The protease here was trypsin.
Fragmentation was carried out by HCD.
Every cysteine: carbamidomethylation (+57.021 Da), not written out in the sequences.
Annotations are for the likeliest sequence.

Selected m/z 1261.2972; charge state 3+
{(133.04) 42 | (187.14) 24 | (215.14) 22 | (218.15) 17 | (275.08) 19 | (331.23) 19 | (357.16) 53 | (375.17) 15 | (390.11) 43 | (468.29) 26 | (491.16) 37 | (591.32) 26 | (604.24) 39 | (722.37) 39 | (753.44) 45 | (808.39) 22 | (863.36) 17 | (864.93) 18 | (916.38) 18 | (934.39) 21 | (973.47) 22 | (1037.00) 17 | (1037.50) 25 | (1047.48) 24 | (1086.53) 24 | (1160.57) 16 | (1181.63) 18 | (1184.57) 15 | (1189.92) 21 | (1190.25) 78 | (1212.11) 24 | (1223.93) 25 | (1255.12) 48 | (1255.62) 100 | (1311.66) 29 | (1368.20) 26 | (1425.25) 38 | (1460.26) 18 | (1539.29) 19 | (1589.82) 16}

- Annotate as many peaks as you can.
  C(cam) immonium	133.04
a2	187.14
b2	215.14
y2	218.15
internal CN	275.08
y3	331.23
b3-H2O	357.16
b3	375.17
internal CND	390.11
y4	468.29
internal TCND	491.16
y10++	591.32
b5	604.24
y12++	722.37
y6	753.44
y14++	808.39
b8	863.36
y15++	864.93
b9-H2O	916.38
b9	934.39
y18++	1037.00
y18++ M+1	1037.50
b10	1047.48
y19++	1086.53
b11	1160.57
y10	1181.63
y32+++	1189.92
y32+++ M+1	1190.25
y22++	1255.12
precursor-NH3+++	1255.62
y23++	1311.66
y24++	1368.20
y26++	1460.26
y28++	1539.29
y29++	1589.82

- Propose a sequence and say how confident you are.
  LTCNDTSAALLISHIVQSEIGDFDEALDREHLAK, probability 99%